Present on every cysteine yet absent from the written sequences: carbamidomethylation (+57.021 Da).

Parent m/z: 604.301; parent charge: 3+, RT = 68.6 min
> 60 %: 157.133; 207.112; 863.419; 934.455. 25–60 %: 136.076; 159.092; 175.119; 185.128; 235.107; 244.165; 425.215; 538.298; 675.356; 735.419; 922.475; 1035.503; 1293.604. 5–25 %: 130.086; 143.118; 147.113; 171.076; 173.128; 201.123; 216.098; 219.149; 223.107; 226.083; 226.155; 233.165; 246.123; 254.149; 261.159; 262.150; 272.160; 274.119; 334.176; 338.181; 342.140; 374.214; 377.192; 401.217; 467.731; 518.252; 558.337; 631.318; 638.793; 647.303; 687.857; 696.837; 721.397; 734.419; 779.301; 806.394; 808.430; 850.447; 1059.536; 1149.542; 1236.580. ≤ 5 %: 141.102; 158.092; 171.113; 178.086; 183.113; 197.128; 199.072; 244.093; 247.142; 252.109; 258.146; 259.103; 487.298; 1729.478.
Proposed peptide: AISFVGSNTAGMHIYSR
Assignment confidence: firm
Could also be: nothing close
Modifications: none
Theoretical neutral mass: 1809.8832 Da
Matched intensity: 73%
Bonds covered: 15 of 16
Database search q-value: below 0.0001
Source protein: methylmalonate-semialdehyde dehydrogenase (CoA acylating) (KK1_023634, A0A151T2I2)
Position in protein: 293-309
Species: Cajanus cajan
What each peak is:
  157.133 a2
  863.419 y7
  207.112 int. SF-CO
  934.455 y8
  244.165 a3
  136.076 Y immonium
  185.128 b2
  235.107 int. SF
  425.215 y3
  1035.503 y9
  675.356 y5
  1293.604 y12
  175.119 y1
  538.298 y4
  254.149 b3-H2O
  806.394 y6
  216.098 int. NT
  201.123 int. IS
  1149.542 y10
  467.731 y8(2+)
  401.217 b4-H2O
  338.181 y5(2+)
  647.303 y12(2+)
  219.149 int. FV-CO
  173.128 int. IS-CO
  638.793 y12-NH3(2+)
  334.176 int. SFV
  1236.580 y11
  262.150 y2
  272.160 b3
  696.837 y13(2+)
  518.252 y9(2+)
  259.103 int. GSN
  158.092 y1-NH3
  183.113 int. IS-H2O
  247.142 int. FV

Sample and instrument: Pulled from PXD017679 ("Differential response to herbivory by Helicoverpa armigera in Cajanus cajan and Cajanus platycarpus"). The sample comes from Cajanus cajan. Sample conditions: material: leaf. Enzyme used for proteolysis: trypsin. Mass spectrometer used: Q Exactive HF.